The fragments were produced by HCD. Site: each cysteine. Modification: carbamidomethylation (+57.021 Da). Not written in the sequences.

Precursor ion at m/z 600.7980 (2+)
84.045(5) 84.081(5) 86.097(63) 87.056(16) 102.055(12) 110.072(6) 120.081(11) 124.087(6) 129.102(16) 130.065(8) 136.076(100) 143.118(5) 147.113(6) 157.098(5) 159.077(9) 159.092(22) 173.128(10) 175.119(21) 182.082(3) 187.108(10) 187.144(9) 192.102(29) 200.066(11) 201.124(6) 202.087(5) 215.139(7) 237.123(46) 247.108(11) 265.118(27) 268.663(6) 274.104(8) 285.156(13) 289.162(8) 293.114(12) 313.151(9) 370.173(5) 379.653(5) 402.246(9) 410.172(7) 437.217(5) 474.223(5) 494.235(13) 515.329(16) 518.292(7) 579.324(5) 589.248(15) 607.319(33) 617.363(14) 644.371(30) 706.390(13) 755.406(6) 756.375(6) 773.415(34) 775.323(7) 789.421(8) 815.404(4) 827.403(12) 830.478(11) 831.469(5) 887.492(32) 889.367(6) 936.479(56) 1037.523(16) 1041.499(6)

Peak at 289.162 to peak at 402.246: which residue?
The separation is 113.084, consistent with leucine or isoleucine (L/I) at residue mass 113.084.

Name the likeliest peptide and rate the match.
YTYEELLNR
Estimated confidence: 99%

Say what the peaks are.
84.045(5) [imm E-H2O] 84.081(5) [none] 86.097(63) [imm L/I] 87.056(16) [imm N] 102.055(12) [imm E] 110.072(6) [none] 120.081(11) [none] 124.087(6) [none] 129.102(16) [none] 130.065(8) [none] 136.076(100) [imm Y] 143.118(5) [none] 147.113(6) [none] 157.098(5) [none] 159.077(9) [none] 159.092(22) [none] 173.128(10) [none] 175.119(21) [y1] 182.082(3) [none] 187.108(10) [none] 187.144(9) [none] 192.102(29) [none] 200.066(11) [none] 201.124(6) [none] 202.087(5) [none] 215.139(7) [none] 237.123(46) [a2] 247.108(11) [b2-H2O] 265.118(27) [b2] 268.663(6) [none] 274.104(8) [none] 285.156(13) [none] 289.162(8) [y2] 293.114(12) [int. YE] 313.151(9) [none] 370.173(5) [none] 379.653(5) [none] 402.246(9) [y3] 410.172(7) [b3-H2O] 437.217(5) [none] 474.223(5) [none] 494.235(13) [none] 515.329(16) [y4] 518.292(7) [none] 579.324(5) [none] 589.248(15) [none] 607.319(33) [none] 617.363(14) [none] 644.371(30) [y5] 706.390(13) [none] 755.406(6) [y6-H2O] 756.375(6) [none] 773.415(34) [y6] 775.323(7) [none] 789.421(8) [none] 815.404(4) [none] 827.403(12) [none] 830.478(11) [none] 831.469(5) [none] 887.492(32) [none] 889.367(6) [none] 936.479(56) [y7] 1037.523(16) [y8] 1041.499(6) [none]

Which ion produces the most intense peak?
m/z 136.076 is imm Y: the immonium ion of tyrosine.

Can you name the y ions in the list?
y1, y2, y3, y4, y5, y6, y7 and y8.